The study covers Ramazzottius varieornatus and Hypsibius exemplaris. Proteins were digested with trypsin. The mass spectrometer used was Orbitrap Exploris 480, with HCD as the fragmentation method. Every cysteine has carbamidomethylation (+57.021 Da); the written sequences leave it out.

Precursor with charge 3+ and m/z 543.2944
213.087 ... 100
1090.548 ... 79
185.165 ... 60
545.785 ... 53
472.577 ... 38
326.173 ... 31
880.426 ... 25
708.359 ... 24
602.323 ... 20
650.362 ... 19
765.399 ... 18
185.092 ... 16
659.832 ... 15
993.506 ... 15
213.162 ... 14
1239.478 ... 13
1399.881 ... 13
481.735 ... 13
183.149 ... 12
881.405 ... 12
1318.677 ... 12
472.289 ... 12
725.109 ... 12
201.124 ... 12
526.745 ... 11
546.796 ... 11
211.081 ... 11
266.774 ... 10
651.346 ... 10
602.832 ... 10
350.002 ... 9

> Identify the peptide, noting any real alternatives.
- IVPDLPIDDFAREK [confident]

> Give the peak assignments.
185.09	internal PD-CO
185.17	a(2)+
213.09	internal PD
213.16	b(2)+
326.17	internal PDL
472.58	y(12)+++
545.79	y(9)++
602.32	y(10)++
650.36	y(5)+
659.83	y(11)++
708.36	y(12)++
765.40	y(6)+
880.43	y(7)+
993.51	y(8)+
1090.55	y(9)+
1318.68	y(11)+